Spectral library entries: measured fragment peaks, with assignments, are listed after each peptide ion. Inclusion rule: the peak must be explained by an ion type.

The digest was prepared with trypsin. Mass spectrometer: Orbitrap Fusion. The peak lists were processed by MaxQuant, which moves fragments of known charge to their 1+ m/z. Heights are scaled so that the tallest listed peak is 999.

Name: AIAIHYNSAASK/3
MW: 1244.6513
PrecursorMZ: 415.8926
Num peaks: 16
101.108 26 imm K
110.072 559 imm H
129.102 568 y1-H2O
130.086 208 y1-NH3
136.076 112 imm Y
147.113 320 y1
157.134 999 a2
185.129 167 b2
216.134 39 y2-H2O
234.146 124 y2
358.211 106 y4-H2O
577.297 55 y6
587.815 62 y11²⁺
740.358 218 y7
877.415 417 y8
1061.537 65 y10
Match probability: 0.99

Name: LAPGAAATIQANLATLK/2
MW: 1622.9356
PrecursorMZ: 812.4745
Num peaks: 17
101.070 146 imm Q
129.102 342 y1-H2O
130.087 237 y1-NH3
147.113 411 y1
226.119 999 int APG
260.198 199 y2
297.156 781 int APGA
361.249 205 y3
368.194 430 int PGAAA
711.409 178 y15-H2O²⁺
720.423 304 y15²⁺
858.506 232 y8
971.583 430 y9
1072.629 575 y10
1143.654 348 y11
1214.716 142 y12
1342.743 141 y14
Match probability: 0.99